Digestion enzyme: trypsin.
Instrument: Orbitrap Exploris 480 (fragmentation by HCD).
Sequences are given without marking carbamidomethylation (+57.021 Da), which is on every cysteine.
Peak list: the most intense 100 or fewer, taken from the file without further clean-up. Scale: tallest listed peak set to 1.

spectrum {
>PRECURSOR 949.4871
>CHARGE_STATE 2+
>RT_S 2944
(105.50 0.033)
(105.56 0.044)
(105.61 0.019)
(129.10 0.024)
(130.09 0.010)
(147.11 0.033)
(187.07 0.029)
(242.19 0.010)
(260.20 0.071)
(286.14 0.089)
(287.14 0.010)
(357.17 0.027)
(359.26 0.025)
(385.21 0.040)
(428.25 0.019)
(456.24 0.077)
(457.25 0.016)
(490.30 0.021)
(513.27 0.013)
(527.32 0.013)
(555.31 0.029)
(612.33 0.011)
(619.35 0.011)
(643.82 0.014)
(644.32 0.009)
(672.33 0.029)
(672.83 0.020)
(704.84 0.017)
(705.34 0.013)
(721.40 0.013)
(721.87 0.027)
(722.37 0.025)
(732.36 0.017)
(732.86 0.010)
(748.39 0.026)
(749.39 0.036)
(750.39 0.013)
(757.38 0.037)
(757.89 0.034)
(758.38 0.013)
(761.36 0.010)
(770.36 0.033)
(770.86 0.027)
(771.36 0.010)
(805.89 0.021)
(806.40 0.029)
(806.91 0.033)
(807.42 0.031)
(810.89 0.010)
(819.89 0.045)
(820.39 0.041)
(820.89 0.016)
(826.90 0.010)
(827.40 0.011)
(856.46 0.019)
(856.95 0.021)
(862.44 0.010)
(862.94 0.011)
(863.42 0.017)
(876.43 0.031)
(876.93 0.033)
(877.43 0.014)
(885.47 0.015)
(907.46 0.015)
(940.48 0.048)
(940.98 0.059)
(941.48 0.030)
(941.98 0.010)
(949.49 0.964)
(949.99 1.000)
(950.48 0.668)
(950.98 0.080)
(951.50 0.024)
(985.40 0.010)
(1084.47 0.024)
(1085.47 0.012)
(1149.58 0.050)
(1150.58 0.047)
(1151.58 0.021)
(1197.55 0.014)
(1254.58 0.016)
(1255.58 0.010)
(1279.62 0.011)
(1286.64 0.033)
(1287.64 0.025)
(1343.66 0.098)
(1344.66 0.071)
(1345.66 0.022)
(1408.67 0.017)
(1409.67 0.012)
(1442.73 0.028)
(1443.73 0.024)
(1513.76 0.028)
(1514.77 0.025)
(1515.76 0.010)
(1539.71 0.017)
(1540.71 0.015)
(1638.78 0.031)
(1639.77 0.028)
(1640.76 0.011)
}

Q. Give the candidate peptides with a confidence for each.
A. GEVVAVGHGTKDEEMVLK (99%)

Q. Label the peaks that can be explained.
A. 129.10: y1-H2O; 130.09: y1-NH3; 147.11: y1; 187.07: b2; 242.19: y2-H2O; 260.20: y2; 286.14: b3; 287.14: b3 13C; 359.26: y3; 385.21: b4; 428.25: a5; 456.24: b5; 457.25: b5 13C; 490.30: y4; 527.32: a6; 555.31: b6; 612.33: b7; 619.35: y5; 643.82: y11++; 644.32: y11++ 13C; 672.33: y12++; 672.83: y12++ 13C; 704.84: b14++; 705.34: b14++ 13C; 721.40: a8; 721.87: y13++; 722.37: y13++ 13C; 748.39: y6; 749.39: b8; 750.39: b8 13C; 757.38: y14++; 757.89: y14++ 13C; 758.38: y14++ 13C2; 770.36: b15++; 770.86: b15++ 13C; 771.36: b15++ 13C2; 806.91: y15++; 807.42: y15++ 13C; 810.89: b16-H2O++; 819.89: b16++; 820.39: b16++ 13C; 820.89: b16++ 13C2; 856.46: y16++; 856.95: y16++ 13C; 863.42: y7; 876.43: b17++; 876.93: b17++ 13C; 877.43: b17++ 13C2; 907.46: b10; 940.48: prec-H2O++; 940.98: prec-H2O++ 13C; 941.48: prec-H2O++ 13C2; 941.98: prec-H2O++ 13C3; 949.49: prec++; 949.99: prec++ 13C; 1149.58: y10; 1150.58: y10 13C; 1151.58: y10 13C2; 1279.62: b13; 1286.64: y11; 1287.64: y11 13C; 1343.66: y12; 1344.66: y12 13C; 1345.66: y12 13C2; 1408.67: b14; 1409.67: b14 13C; 1442.73: y13; 1443.73: y13 13C; 1513.76: y14; 1514.77: y14 13C; 1515.76: y14 13C2; 1539.71: b15; 1540.71: b15 13C; 1638.78: b16; 1639.77: b16 13C

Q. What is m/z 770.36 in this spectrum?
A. Ion: b15++. m/z: 770.36. Corresponds to the first 15 residues (GEVVAVGHGTKDEEM), charge 2+.